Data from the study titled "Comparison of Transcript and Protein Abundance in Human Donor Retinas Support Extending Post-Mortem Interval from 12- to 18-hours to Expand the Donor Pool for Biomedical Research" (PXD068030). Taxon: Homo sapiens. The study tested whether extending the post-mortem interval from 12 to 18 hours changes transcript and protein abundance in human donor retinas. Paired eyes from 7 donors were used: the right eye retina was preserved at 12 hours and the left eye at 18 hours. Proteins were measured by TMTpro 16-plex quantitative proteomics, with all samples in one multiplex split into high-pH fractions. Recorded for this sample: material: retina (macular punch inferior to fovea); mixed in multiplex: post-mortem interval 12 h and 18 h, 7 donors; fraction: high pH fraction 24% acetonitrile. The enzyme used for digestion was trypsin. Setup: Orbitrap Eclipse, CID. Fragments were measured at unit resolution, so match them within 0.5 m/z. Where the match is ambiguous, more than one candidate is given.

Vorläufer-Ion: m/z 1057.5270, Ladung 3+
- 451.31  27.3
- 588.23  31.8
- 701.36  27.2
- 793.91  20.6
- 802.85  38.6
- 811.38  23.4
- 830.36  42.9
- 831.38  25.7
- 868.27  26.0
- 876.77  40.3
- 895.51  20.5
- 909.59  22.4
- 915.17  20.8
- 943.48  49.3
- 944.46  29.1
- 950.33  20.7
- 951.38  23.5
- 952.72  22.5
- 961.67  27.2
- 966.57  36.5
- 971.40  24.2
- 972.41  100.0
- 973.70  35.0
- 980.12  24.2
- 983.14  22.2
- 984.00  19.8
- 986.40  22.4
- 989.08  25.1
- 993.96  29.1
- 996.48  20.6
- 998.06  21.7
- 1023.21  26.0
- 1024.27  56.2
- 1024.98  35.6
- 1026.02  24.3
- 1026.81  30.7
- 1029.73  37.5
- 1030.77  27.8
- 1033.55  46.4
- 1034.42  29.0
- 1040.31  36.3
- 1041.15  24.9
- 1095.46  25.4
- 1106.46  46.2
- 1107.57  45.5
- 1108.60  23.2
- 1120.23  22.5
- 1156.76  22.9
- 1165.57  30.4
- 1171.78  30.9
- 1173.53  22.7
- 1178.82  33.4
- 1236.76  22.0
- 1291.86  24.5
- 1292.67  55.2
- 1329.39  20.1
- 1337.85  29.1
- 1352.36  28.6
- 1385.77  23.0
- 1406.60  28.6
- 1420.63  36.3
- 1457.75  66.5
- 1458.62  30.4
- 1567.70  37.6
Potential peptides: {"EQPLDEEMK[TMTpro]EAFQNAYLELGGLGER": "90%"}
Mods: a TMTpro tag on K9
Elemental formula: C132[13C]7H217N33[15N]2O47S
Theoretical neutral mass: 3169.5562 Da
Precursor error: +0.9 ppm
Share of listed intensity explained: 26%
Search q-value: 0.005
Stretches of unproven order: E1-L4, D5-E7, K9-A11, Q13-A15, G20-R25
Assignments: 588.23: y6 | 701.36: y7 | 830.36: y8 | 943.48: y9 | 1106.46: y10 | 1165.57: y18^2 | 1352.36: y21^2 | 972.41: b8 | 802.85: b11^2 | 876.77: b12^2 | 1156.76: y18-H2O^2 | 831.38: y8 13C | 944.46: y9 13C